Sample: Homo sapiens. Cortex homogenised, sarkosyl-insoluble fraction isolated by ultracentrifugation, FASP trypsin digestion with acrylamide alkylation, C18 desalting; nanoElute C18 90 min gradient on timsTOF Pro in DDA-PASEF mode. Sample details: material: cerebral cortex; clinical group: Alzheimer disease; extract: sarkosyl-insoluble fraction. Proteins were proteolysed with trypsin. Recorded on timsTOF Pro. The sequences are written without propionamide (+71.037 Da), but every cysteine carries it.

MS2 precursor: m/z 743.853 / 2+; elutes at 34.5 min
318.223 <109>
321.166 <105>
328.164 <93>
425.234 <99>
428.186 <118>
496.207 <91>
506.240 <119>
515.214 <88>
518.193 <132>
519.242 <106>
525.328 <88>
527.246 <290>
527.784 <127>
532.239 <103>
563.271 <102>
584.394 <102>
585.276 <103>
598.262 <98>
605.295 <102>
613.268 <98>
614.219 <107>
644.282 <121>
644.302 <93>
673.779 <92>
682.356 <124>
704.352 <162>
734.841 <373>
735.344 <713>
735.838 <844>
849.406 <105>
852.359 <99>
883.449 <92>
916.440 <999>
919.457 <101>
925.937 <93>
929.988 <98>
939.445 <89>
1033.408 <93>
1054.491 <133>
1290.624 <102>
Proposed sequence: QASFHPDVSDEVR
Reliability: probable
Lower-ranked matches: nothing close
Formula: C63H95N19O23; Calculated monoisotopic mass: 1485.6848 Da; Explained intensity: 41%; Cleavages seen: 5 of 12; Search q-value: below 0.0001; Protein match: Talin-2 (TLN2, Q9Y4G6); Organism: Homo sapiens; Order not fixed by the main ion series: Q1-A2, S3-F4, P6-D7, S9-R13
Fragment annotation: y9^2 527.246, b11-H2O^2 598.262, y5 605.295, y11^2 644.302, y6 704.352, precursor-H2O^2 734.841, precursor-NH3^2 735.344, y8 916.440